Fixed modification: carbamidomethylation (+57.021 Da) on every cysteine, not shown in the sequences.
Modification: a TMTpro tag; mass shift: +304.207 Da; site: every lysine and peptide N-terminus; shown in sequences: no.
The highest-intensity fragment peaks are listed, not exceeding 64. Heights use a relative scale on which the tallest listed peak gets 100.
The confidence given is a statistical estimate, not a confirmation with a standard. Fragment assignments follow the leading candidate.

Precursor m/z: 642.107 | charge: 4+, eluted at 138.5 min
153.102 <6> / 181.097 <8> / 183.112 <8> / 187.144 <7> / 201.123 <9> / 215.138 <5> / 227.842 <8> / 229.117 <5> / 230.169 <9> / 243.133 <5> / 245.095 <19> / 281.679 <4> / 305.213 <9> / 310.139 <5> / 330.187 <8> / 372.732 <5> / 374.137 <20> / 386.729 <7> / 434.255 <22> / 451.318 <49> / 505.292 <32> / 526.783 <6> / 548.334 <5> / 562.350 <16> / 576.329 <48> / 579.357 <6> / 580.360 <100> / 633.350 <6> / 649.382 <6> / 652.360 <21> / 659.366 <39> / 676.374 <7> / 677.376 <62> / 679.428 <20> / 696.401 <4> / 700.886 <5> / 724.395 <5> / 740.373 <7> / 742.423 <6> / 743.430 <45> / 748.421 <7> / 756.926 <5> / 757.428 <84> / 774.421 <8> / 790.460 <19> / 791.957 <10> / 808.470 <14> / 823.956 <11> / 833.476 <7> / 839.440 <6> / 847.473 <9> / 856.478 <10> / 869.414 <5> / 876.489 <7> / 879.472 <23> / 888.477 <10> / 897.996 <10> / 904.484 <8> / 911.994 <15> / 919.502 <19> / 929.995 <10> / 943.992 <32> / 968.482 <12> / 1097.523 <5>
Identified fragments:
  451.318 y1
  580.360 y2
  679.428 y3
  808.470 y4
  526.783 y6^2+
  774.421 y10^2+
  823.956 y11^2+
  888.477 y12^2+
  434.255 b1
  505.292 b2
  576.329 b3
  677.376 b4
  790.460 b5
  919.502 b6
  652.360 b9^2+
  700.886 b10^2+
  757.428 b11^2+
  879.472 b13^2+
  943.992 b14^2+
  562.350 y2-H2O
  281.679 y2-H2O^2+
  742.423 y10-CH4SO^2+
  791.957 y11-CH4SO^2+
  856.478 y12-CH4SO^2+
  659.366 b4-H2O
  748.421 b11-H2O^2+
  548.334 a3
  649.382 a4
  187.144 internal TL-CO
  201.123 internal EV-CO
  215.138 internal TL
  229.117 internal EV
  243.133 internal LE
  245.095 internal PM[Oxidation]
  374.137 internal PM[Oxidation]E
  305.213 cleaved tag
Best match: EAATLEVERPLPM[Oxidation]EVEK - firm
PTMs: oxidation on M13
Formula: C100[13C]14H191N23[15N]4O36S
Calculated monoisotopic mass: 2564.4017 Da
Source protein: Hepatoma-derived growth factor (HDGF, P51858)
Protein's organism: Homo sapiens
Measured neutral mass: 2564.399 Da
Stretches of unproven order: E8-R9, P12-M13

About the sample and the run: Material from Homo sapiens was analysed. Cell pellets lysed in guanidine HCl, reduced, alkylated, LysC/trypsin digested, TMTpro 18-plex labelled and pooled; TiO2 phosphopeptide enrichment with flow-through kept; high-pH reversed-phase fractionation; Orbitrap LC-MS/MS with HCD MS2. The sample: method: TMTpro 18-plex, Orbitrap HCD MS2. Peptides were produced with trypsin as the protease. Precursor fragmentation: HCD.